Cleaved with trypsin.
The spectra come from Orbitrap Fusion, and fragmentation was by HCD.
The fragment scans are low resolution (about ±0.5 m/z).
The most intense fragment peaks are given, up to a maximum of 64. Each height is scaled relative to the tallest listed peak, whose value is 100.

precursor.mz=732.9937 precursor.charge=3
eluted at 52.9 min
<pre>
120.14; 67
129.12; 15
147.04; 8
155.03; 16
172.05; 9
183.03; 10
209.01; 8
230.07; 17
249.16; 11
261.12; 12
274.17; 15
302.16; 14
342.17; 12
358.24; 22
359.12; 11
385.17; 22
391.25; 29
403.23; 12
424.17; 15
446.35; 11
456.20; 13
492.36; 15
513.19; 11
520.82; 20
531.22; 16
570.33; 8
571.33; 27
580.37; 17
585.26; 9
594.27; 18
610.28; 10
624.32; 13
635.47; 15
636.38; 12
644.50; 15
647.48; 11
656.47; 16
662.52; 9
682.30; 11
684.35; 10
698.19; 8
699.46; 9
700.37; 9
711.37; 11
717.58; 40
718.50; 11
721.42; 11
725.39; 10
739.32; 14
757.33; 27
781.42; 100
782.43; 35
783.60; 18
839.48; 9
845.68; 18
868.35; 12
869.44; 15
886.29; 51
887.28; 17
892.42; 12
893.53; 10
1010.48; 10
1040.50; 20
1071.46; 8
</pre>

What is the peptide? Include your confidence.
FGHNEGDEPGFTQPLM(ox)YNK
Assignment confidence: 99%

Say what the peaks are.
immonium F	120.14
y1-H2O	129.12
y1	147.04
y2	261.12
b3	342.17
y6++	391.25
y3	424.17
b4	456.20
b9++	492.36
b10++	520.82
y4	571.33
b5	585.26
b11++	594.27
b6-H2O	624.32
y11++	656.47
y5	684.35
b7-H2O	739.32
b7 or b14++	757.33
y6	781.42
y6 isotope	782.43
b8-H2O	868.35
b8	886.29
b8 isotope	887.28
y7-NH3	892.42
y8	1010.48
b10	1040.50

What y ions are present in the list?
y1, y2, y3, y4, y5, y6, y8 and y11.

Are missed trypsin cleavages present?
No, none.